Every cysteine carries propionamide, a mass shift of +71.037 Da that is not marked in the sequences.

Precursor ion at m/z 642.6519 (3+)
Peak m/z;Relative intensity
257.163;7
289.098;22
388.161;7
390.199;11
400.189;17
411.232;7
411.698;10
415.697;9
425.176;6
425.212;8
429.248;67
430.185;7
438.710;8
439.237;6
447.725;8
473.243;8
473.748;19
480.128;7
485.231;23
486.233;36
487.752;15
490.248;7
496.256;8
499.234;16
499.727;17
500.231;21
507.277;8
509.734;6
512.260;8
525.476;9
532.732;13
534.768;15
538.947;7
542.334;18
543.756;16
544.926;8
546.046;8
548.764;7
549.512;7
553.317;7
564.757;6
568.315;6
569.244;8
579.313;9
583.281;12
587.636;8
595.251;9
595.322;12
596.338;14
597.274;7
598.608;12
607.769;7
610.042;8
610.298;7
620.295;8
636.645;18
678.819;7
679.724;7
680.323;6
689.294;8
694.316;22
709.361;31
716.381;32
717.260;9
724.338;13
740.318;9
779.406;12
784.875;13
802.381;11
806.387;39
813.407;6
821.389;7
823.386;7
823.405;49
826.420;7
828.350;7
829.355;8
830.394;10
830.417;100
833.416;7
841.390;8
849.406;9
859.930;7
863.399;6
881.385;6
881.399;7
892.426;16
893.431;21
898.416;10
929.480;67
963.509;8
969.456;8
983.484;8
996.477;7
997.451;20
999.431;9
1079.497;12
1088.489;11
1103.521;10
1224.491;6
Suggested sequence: AVSHSLNNCVNCLPGQK
How sure: 99%
Other candidates: none
Mods: only the fixed ones; Chemical formula: C79H132N26O26S2; Precursor error: +4.7 ppm; Share of listed intensity explained: 41%; Source protein: Talin-2 (TLN2, Q9Y4G6); Location: 1193-1209; Order not fixed by the main ion series: A1-L6, P14-K17
Peaks accounted for: y4 = 429.248, y5 +L = 542.334, y6 +C = 716.381, y7 +N = 830.417, y8 +V = 929.480, y9 +C = 1103.521, b6 = 595.322, b7 +N = 709.361, b8 +N = 823.405, b9 +C = 997.451, b9++ = 499.234, b10++ +V = 548.764, y4-H2O = 411.232, y7-NH3 = 813.407, y9-NH3++ = 543.756, b8-NH3 = 806.387, b10-NH3 = 1079.497, b11-NH3++ = 597.274, b16-H2O++ = 881.399, a9 = 969.456, prec-H2O+++ = 636.645, internal-SHSL = 425.212

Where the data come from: Source organism: Homo sapiens. Experimental condition: material: cerebral cortex; clinical group: chronic traumatic encephalopathy; extract: sarkosyl-insoluble fraction. Enzymatic digestion was performed using trypsin. Source instrument: timsTOF Pro.